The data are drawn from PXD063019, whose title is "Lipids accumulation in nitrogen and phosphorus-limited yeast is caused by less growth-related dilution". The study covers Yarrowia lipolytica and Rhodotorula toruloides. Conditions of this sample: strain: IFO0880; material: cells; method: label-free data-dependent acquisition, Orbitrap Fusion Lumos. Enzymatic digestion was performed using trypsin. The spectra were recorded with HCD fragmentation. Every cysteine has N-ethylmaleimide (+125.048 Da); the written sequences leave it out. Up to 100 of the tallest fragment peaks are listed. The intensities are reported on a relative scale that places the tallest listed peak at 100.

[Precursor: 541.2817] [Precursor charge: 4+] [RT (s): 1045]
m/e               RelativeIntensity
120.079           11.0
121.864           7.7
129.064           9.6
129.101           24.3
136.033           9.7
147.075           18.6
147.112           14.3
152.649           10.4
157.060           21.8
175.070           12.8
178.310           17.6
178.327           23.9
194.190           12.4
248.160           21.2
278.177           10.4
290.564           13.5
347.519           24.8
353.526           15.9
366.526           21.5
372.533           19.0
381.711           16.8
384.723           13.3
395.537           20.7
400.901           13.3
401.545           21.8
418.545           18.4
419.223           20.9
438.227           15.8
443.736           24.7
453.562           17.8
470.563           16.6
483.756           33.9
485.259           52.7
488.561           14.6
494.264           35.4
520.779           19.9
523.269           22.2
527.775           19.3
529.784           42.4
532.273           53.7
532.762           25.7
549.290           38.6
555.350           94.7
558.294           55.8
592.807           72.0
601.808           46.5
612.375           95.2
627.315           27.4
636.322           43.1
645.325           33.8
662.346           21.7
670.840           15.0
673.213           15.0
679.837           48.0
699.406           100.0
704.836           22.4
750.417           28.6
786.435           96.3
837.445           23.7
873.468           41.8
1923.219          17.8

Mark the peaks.
y7: 699.406
y8: 786.435
y6: 612.375
y5: 555.350
b13-H2O^2: 592.807
b12^2: 558.294
b10-H2O^2: 485.259
b15-H2O^2: 679.837
b13^2: 601.808
b14-H2O^2: 636.322
b11^2: 529.784
y9: 873.468
b12-H2O^2: 549.290
b10^2: 494.264
b14^2: 645.325
b9^2: 443.736
y1-H2O: 129.101
b13^3: 401.545
SS-H2O internal: 157.060
y2: 248.160
b11-H2O^2: 520.779
b12^3: 372.533
SS-CO internal: 147.075
b11^3: 353.526
y1: 147.112
y8-H2O^2: 384.723
SS internal: 175.070
y5^2: 278.177

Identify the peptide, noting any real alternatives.
RKPTSASTGTAGSSSSSGPPITK
Chance of being right: 0.99

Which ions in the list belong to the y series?
y1, y2, y5, y6, y7, y8 and y9.

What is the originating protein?
Enzyme activator (FGENESH: predicted gene_10.77, A0A0K3CIA8, Rhodotorula toruloides), residues 504 to 526.